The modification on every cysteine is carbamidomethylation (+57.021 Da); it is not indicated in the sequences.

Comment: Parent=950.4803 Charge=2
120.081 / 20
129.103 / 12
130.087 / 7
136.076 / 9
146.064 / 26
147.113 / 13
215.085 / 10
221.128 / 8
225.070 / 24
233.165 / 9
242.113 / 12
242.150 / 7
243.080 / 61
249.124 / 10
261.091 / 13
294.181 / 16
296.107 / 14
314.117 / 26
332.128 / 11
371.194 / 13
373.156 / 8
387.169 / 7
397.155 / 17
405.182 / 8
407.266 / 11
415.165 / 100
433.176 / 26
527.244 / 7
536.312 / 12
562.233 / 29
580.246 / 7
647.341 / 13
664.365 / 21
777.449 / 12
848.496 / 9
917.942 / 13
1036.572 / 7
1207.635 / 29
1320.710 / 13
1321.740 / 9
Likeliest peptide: (+42.01)-MSATFIGNSTAIQELFK (confidence 99%)
Modified residues: acetylation on the N-terminus
Bonds covered: 13 of 16
Measured neutral mass: 1898.946 Da
Order not fixed by the main ion series: M1-S2, G7-N8, S9-T10
Assignments: 147.113 y1; 294.181 y2; 407.266 y3; 536.312 y4; 664.365 y5; 777.449 y6; 848.496 y7; 1036.572 y9; 1207.635 y11; 1320.710 y12; 261.091 b2; 332.128 b3; 433.176 b4; 580.246 b5; 129.103 y1-H2O; 130.087 y1-NH3; 647.341 y5-NH3; 243.080 b2-H2O; 314.117 b3-H2O; 415.165 b4-H2O; 562.233 b5-H2O; 146.064 a1; 405.182 a4; 221.128 int(TF-CO); 242.150 int(IQ); 249.124 int(TF); 371.194 int(IQE); 120.081 imm. F

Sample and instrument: Organism of origin: Homo sapiens. Sample details: material: ejaculated spermatozoa. Proteolysis was carried out with trypsin. Fragmentation | HCD.